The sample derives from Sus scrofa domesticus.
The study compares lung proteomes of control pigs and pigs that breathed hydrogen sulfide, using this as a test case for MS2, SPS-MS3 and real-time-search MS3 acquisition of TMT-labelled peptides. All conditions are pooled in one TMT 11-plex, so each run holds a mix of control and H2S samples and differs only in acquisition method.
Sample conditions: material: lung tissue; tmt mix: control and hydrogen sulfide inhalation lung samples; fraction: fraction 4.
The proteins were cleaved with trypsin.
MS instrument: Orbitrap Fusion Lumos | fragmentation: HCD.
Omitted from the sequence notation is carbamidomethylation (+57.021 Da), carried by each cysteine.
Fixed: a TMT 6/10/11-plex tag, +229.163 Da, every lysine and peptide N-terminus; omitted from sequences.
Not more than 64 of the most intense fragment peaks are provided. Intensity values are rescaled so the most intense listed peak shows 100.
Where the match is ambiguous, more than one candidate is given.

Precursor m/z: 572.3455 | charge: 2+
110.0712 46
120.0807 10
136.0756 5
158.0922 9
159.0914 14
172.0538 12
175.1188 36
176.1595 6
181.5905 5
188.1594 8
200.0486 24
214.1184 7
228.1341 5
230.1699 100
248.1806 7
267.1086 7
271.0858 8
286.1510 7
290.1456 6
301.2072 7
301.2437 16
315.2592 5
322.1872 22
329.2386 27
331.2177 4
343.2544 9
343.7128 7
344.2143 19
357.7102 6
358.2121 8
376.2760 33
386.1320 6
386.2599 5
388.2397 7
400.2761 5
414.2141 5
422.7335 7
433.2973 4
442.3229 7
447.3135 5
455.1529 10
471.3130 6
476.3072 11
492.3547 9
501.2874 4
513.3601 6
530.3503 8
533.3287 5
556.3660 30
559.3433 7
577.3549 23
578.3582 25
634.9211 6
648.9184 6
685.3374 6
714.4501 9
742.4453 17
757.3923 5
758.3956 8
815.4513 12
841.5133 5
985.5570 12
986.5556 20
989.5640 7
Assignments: 158.0922 y1-NH3, 159.0914 immonium W, 175.1188 y1, 230.1699 whole tag, 286.1510 y2-NH3, 301.2437 a1, 329.2386 b1, 414.2141 int(INW), 442.3229 b2, 556.3660 b3, 685.3374 y5-NH3, 714.4501 a4, 742.4453 b4, 815.4513 y6, 841.5133 b5
Leading candidate: VINWVQR [near certain]
Theoretical neutral mass: 1142.6763 Da | Mass error: +0.1 ppm | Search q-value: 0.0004 | Order not fixed by the main ion series: none